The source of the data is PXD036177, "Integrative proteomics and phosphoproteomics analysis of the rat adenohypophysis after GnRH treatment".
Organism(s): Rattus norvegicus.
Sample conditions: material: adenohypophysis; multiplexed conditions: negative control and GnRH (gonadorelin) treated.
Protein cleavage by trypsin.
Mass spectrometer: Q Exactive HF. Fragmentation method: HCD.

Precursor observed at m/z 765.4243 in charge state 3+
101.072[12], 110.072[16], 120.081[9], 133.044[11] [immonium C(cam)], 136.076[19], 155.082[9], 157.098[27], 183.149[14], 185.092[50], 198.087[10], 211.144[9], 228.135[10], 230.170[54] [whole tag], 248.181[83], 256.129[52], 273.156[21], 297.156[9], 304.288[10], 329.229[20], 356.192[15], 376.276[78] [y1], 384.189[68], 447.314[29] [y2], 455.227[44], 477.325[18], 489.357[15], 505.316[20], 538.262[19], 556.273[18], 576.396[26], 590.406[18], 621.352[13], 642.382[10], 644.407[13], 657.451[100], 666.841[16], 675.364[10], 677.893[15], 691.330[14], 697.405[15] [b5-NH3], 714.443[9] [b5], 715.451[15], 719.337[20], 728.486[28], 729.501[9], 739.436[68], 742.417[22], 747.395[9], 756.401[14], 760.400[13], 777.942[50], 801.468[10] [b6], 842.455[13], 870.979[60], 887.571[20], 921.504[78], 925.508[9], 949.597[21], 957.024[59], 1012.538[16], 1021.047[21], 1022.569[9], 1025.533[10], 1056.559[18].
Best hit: (tmt)-IVSNASC(cam)TTNC(cam)LALLAK(tmt) - 90%
PTMs: a TMT 6/10/11-plex tag on the N-terminus, carbamidomethylation on C7, carbamidomethylation on C11 and a TMT 6/10/11-plex tag on K17 | Share of listed intensity explained: 13% | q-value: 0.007 | Taxon: Rattus norvegicus | Precursor neutral mass: 2293.251 Da | Order not fixed by the main ion series: I1-A5, C7-L15